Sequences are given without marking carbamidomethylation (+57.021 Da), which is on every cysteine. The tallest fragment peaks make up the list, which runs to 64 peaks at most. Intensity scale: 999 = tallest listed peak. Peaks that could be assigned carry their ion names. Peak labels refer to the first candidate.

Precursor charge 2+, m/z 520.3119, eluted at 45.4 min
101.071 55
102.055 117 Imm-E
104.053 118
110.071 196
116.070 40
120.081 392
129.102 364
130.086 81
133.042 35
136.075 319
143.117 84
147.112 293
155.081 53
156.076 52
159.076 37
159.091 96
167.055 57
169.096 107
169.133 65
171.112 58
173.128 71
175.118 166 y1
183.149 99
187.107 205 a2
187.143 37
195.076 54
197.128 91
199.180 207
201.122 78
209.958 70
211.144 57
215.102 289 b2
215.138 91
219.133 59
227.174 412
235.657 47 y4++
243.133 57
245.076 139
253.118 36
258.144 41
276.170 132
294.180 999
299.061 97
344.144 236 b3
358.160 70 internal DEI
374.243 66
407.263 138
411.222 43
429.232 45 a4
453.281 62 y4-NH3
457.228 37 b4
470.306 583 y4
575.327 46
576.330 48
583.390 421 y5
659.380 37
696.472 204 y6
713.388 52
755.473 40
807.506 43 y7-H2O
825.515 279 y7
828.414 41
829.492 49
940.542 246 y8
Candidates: {"VDEILPVVR": "99%"}
Mods: none; Monoisotopic mass: 1038.6073 Da; Cleavages seen: 6 of 8; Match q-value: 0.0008; Order not fixed by the main ion series: P6-V8

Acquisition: This one is from Actinia fragacea. Experimental condition: extract: SDT buffer protein extract, trypsin digest. The protease here was trypsin. Acquired on Q Exactive HF.